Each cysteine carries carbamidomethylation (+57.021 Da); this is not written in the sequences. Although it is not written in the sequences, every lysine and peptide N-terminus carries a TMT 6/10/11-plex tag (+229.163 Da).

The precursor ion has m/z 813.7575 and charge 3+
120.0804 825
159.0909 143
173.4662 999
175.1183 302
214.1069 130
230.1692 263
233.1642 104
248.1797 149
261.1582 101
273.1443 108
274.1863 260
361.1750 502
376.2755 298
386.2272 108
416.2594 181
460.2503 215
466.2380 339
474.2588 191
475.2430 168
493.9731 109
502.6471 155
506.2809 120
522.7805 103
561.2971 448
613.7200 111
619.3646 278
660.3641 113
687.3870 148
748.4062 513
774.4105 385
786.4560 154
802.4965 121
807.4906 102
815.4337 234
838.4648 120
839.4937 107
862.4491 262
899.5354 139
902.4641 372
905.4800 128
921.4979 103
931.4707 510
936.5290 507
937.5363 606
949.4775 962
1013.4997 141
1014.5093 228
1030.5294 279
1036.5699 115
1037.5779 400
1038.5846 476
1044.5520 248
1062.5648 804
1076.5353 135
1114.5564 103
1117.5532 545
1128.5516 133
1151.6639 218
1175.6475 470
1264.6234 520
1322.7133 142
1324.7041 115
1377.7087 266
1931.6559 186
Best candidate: EFLENSIIFSQQNVTGEVR
Reliability: 99%
Modifications: only the fixed ones; Elemental formula: C105[13C]4H172N27[15N]O35; Monoisotopic mass: 2438.2644 Da; Precursor error: -5.6 ppm; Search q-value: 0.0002; Taxon: Chaetomium thermophilum; Residues whose order the peaks leave open: E1-F2, G16-E17
Explained peaks: [(175.1183, "y1"), (274.1863, "y2"), (460.2503, "y4"), (561.2971, "y5"), (660.3641, "y6"), (774.4105, "y7"), (902.4641, "y8"), (1030.5294, "y9"), (1117.5532, "y10"), (1264.6234, "y11"), (1377.7087, "y12"), (506.2809, "b2"), (619.3646, "b3"), (748.4062, "b4"), (862.4491, "b5"), (949.4775, "b6"), (1062.5648, "b7"), (1175.6475, "b8"), (1322.7133, "b9"), (1013.4997, "y9-17"), (931.4707, "b6-18"), (1044.5520, "b7-18"), (233.1642, "FL-28 internal"), (261.1582, "FL internal"), (120.0804, "immonium F"), (230.1692, "tag ion")]

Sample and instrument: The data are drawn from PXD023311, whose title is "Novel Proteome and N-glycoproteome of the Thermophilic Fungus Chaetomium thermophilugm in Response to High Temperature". The sample derives from Thermochaetoides thermophila. Sample details: strain: CGMCC 3.17990; material: mycelium; medium: CCM medium; time: 3 days growth; temperature: 30, 50 and 55 °C mixed in one TMT set; fraction: 3. For digestion, trypsin was used. The mass spectrometer used was Q Exactive Plus, with HCD as the fragmentation method.